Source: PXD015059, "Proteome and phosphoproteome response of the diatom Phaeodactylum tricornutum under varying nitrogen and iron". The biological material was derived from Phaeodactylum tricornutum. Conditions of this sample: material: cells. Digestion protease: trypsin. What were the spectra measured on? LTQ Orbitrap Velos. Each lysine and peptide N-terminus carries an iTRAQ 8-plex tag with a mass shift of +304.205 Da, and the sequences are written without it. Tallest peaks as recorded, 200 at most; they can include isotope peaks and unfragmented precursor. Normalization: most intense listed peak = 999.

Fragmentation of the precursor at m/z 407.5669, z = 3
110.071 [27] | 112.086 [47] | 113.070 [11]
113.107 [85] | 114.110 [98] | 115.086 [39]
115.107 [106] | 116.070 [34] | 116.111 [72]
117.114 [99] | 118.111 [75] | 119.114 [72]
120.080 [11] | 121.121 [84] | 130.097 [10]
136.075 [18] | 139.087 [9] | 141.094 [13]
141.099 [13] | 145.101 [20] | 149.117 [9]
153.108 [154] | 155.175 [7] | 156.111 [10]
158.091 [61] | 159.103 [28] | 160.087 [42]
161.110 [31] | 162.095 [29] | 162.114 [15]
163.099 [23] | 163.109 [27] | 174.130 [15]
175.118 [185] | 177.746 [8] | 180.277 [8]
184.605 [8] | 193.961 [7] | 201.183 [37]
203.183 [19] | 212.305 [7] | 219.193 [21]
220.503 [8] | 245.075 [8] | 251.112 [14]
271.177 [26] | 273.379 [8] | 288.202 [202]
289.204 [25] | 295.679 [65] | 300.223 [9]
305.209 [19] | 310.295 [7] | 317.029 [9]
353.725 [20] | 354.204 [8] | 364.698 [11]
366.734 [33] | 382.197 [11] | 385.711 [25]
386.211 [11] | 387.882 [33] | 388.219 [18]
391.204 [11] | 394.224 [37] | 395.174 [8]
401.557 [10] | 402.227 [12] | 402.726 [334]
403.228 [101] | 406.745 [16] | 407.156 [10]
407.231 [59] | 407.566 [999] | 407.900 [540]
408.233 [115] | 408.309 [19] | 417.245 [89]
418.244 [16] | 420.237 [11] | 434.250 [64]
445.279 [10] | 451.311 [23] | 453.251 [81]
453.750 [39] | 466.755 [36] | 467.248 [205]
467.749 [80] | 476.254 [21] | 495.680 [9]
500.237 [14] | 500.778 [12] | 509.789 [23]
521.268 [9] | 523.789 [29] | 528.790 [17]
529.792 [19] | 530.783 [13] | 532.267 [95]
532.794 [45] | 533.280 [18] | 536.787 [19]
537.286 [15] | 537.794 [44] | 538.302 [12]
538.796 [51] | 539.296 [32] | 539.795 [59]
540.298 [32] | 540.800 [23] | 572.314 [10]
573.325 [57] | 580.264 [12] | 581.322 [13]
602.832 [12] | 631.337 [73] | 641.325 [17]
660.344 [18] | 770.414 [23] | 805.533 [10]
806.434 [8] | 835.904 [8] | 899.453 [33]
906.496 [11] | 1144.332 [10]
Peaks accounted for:
175.118	y1 +R
288.202	y2 +L
417.245	y3 +E
532.267	y4 +D
631.337	y5 +V
394.224	y6^2 +R
434.250	b1 +E
295.679	b2^2 +R
402.726	b4^2 +VD
467.248	b5^2 +E
523.789	b6^2 +L
158.091	y1-NH3
271.177	y2-NH3
770.414	y6-NH3
385.711	y6-NH3^2
573.325	b2-NH3
401.557	precursor-H2O^3
407.566	precursor^3
245.075	int. DE
112.086	imm(R-NH3)
305.209	intact tag
113.107	reporter
114.110	reporter
115.107	reporter
116.111	reporter
117.114	reporter
118.111	reporter
119.114	reporter
121.121	reporter
289.204	y2 isotope
386.211	y6-NH3^2 isotope
403.228	b4^2 isotope
407.900	precursor^3 isotope
408.233	precursor^3 2nd isotope
467.749	b5^2 isotope
Candidate sequences:
* ERVDELR: secure, 99%
Calculated monoisotopic mass: 1219.6828 Da | Matched intensity: 69% | Bonds covered: 6 of 6 | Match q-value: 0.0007 | From protein: 30S ribosomal protein S15 (PTTT1_LOCUS47461, A0A8J9SE91) | Residues: 3-9 | Taxon: Phaeodactylum tricornutum | Order taken from the database: none